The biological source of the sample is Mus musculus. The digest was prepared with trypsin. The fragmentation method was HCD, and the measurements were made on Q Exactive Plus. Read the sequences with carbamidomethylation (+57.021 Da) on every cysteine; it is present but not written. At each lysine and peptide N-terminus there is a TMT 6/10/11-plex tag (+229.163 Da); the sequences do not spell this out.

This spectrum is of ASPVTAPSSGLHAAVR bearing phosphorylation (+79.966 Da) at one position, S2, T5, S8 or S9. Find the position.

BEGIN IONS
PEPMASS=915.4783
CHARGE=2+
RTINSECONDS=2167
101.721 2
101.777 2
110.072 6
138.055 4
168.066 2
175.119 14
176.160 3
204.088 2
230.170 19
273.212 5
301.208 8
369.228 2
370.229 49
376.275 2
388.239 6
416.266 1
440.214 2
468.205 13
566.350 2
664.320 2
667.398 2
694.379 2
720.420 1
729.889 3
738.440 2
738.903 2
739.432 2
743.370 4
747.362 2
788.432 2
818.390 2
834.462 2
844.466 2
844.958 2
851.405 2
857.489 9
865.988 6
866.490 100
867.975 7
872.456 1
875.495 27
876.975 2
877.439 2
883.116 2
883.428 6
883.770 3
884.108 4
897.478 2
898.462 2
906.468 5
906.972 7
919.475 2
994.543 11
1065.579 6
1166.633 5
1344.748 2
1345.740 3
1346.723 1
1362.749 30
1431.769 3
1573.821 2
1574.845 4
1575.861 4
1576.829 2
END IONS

Checked against b2+ at 468.205, y12+ at 1166.633 and y14+ at 1362.749: S2 fits, no fit for T5. Placement on S2 fits b2+ at 468.205, y10+ at 994.543 and y14+ at 1362.749; placement on S8 does not. Modification at S2 explains b2+ at 468.205, y10+ at 994.543 and y14+ at 1362.749; modification at S9 does not. The modified site is S2, giving AS(+79.97)PVTAPSSGLHAAVR.

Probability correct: 99%
Matched peaks: imm H = 110.072, y1+ = 175.119, whole tag = 230.170, a1+ = 273.212, b1+ = 301.208, b2-H3PO4+ = 370.229, y4+ = 416.266, a2+ = 440.214, b2+ = 468.205, b4-H3PO4+ = 566.350, b5-H3PO4+ = 667.398, b13-H3PO4++ = 694.379, b6-H3PO4+ = 738.440, b13++ = 743.370, b5-H2O+ = 747.362, p-H3PO4++ = 866.490, p-H2O++ = 906.468, p-NH3++ = 906.972, y10+ = 994.543, y11+ = 1065.579, y12+ = 1166.633, y14-H2O+ = 1344.748, y14+ = 1362.749, y15-H3PO4+ = 1431.769